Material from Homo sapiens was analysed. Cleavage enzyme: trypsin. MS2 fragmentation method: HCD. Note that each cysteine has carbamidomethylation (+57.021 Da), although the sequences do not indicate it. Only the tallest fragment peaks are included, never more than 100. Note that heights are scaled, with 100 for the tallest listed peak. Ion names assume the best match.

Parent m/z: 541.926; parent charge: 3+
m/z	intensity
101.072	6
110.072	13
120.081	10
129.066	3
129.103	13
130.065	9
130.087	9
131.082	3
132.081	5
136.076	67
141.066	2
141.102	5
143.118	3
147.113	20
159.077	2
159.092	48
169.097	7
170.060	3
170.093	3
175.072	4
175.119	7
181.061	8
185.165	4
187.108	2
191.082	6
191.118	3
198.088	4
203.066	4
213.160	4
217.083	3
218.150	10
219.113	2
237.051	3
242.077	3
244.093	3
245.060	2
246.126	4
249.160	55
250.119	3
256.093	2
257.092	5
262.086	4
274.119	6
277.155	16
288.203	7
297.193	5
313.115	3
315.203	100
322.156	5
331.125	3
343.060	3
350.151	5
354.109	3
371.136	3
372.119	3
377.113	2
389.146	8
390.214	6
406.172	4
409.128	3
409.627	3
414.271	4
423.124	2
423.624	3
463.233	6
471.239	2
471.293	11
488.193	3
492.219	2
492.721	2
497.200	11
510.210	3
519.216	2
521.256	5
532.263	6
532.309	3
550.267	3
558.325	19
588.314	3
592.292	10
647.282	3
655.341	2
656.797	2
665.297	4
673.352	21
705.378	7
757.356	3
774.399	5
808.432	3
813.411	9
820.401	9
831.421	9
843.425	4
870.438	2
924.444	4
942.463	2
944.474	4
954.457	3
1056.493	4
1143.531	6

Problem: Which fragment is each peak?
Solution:
  147.113 y1
  218.150 y2
  315.203 y3
  414.271 y4
  471.293 y5
  558.325 y6
  673.352 y7
  774.399 y8
  831.421 y9
  277.155 b2
  463.233 b3
  550.267 b4
  665.297 b5
  129.103 y1-H2O
  130.087 y1-NH3
  297.193 y3-H2O
  655.341 y7-H2O
  813.411 y9-H2O
  942.463 y10-NH3
  471.239 y10-H2O++
  1056.493 y11-H2O
  1143.531 y12-H2O
  647.282 b5-H2O
  249.160 a2
  131.082 int. GT-CO
  141.066 int. GT-H2O
  141.102 int. PA-CO
  159.077 int. GT
  169.097 int. PA
  175.072 int. SD-CO
  203.066 int. SD
  217.083 int. TD
  244.093 int. DQ
  246.126 int. WS-CO
  274.119 int. WS
  313.115 int. SDQ-H2O
  322.156 int. YW-CO
  331.125 int. SDQ
  350.151 int. YW
  371.136 int. WSD-H2O
  389.146 int. WSD
  101.072 Q immonium
  136.076 Y immonium
  159.092 W immonium

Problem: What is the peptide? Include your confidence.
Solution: LYWSDQGTDSGVPAK
Confidence in the match: 99%

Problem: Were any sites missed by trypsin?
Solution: Zero.

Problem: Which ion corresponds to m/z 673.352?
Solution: At m/z 673.352: y7, corresponding to the last 7 residues (DSGVPAK), charge 1+.

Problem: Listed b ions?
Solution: b2, b3, b4 and b5.

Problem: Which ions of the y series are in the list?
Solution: y1, y2, y3, y4, y5, y6, y7, y8 and y9.